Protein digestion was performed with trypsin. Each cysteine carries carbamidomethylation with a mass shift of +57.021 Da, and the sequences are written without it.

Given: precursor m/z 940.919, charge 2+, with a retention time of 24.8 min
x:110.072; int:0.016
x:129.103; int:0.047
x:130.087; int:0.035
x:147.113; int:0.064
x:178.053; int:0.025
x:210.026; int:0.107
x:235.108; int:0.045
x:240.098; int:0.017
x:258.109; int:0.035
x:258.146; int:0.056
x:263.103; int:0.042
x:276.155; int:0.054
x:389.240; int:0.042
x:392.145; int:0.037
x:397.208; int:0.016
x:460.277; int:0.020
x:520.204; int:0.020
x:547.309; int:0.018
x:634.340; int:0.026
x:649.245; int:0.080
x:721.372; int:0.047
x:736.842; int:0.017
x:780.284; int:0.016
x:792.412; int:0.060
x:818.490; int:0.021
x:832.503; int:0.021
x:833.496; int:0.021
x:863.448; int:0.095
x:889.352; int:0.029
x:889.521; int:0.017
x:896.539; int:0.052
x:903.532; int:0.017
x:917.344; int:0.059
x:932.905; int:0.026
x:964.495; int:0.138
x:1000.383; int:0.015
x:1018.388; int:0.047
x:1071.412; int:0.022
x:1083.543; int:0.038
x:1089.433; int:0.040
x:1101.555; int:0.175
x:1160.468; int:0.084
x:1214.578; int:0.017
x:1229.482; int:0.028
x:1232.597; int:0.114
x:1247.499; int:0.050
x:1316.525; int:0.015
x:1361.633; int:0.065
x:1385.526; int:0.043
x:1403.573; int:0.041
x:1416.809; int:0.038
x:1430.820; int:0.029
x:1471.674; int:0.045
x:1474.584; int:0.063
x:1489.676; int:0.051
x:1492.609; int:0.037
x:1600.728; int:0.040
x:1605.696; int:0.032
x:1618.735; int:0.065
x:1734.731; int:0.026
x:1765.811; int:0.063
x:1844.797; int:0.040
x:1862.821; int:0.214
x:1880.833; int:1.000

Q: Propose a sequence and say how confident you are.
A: DFEQEMHTAASSSALEK (prob. 0.99)

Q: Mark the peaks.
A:
- 1880.833: precursor
- 1101.555: y11
- 964.495: y10
- 1232.597: y12
- 863.448: y9
- 1160.468: b10
- 649.245: b5
- 1618.735: y15
- 1361.633: y13
- 147.113: y1
- 1765.811: y16
- 1474.584: b14-H2O
- 792.412: y8
- 917.344: b7
- 258.146: y2-H2O
- 276.155: y2
- 1247.499: b11
- 721.372: y7
- 1018.388: b8
- 129.103: y1-H2O
- 1471.674: y14-H2O
- 235.108: a2
- 389.240: y3
- 263.103: b2
- 1089.433: b9
- 1600.728: y15-H2O
- 1083.543: y11-H2O
- 392.145: b3
- 1492.609: b14
- 130.087: y1-NH3
- 258.109: EQ internal
- 1605.696: b15
- 889.352: a7
- 1229.482: b11-H2O
- 634.340: y6
- 1734.731: b16
- 1071.412: b9-H2O
- 460.277: y4
- 520.204: b4
- 547.309: y5
- 240.098: EQ-H2O internal
- 736.842: y14-NH3(2+)
- 1214.578: y12-H2O
- 110.072: immonium H
- 780.284: b6
- 1316.525: b12-H2O
- 1000.383: b8-H2O

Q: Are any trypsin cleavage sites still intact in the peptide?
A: No missed cleavages.

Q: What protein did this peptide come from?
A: Actin-1, putative (ACA1_036280, L8HCZ7), residues 222 to 238 (other genes whose proteins hold it: 1).

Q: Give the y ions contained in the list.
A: y1, y2, y3, y4, y5, y6, y7, y8, y9, y10, y11, y12, y13, y15 and y16.